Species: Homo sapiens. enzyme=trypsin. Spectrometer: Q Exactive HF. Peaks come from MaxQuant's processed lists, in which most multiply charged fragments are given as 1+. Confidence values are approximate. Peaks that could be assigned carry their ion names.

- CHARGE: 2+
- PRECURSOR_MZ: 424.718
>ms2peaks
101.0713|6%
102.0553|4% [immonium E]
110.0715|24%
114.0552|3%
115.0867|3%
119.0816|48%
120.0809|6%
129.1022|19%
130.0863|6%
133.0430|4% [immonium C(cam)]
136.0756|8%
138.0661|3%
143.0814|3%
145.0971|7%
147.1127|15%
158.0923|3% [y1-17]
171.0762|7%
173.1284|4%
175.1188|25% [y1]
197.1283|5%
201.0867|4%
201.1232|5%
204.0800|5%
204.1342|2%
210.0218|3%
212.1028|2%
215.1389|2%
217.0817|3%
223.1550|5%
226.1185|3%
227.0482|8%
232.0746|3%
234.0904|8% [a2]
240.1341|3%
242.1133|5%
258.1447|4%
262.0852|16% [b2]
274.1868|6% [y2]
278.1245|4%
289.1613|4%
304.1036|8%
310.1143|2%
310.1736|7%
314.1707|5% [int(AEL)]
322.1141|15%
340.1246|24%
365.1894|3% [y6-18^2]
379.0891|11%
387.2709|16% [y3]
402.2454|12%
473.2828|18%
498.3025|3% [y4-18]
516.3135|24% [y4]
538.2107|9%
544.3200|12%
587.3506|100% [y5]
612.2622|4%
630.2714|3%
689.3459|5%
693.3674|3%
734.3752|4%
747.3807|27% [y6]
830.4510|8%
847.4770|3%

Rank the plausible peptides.
TC[Carbamidomethyl]AELVR
Confidence: firm

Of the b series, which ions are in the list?
b2.

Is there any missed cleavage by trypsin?
Missed cleavages: none.

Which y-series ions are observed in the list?
y1, y2, y3, y4, y5 and y6.

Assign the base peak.
The peak at m/z 587.3506 is the ion y5, which here means the last 5 residues (AELVR), charge 1+.